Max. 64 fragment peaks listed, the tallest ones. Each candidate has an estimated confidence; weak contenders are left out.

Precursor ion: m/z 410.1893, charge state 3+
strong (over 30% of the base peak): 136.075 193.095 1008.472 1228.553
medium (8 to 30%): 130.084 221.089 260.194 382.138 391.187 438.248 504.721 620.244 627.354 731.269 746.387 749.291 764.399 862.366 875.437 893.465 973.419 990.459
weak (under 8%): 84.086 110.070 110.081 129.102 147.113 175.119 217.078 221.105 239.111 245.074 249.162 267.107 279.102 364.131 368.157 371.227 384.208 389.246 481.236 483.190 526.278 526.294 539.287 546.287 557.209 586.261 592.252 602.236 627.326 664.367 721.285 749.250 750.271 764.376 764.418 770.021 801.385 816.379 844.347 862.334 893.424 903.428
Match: GYDEHTHELK, 99%
PTMs: none
Formula: C53H77N15O19
Calculated monoisotopic mass: 1227.5520 Da
Error: -4.8 ppm
Cleavages seen: 9 of 9
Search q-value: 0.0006
Precursor neutral mass: 1227.546 Da
Fragment assignments: [(110.070, "immonium H"), (129.102, "y1-H2O"), (130.084, "y1-NH3"), (136.075, "immonium Y"), (147.113, "y1"), (193.095, "a2"), (221.089, "b2"), (239.111, "internal HT"), (245.074, "internal DE"), (260.194, "y2"), (267.107, "internal EH"), (368.157, "internal EHT"), (371.227, "y3-H2O"), (389.246, "y3"), (481.236, "internal THEL"), (526.294, "y4"), (586.261, "y9²⁺"), (627.354, "y5"), (746.387, "y6-H2O"), (764.399, "y6"), (875.437, "y7-H2O"), (893.465, "y7"), (990.459, "y8-H2O"), (1008.472, "y8"), (1228.553, "parent")]

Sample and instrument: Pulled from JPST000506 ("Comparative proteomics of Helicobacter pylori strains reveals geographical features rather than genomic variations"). Conditions of this sample: organism: Helicobacter pylori. The peptides result from digestion with trypsin.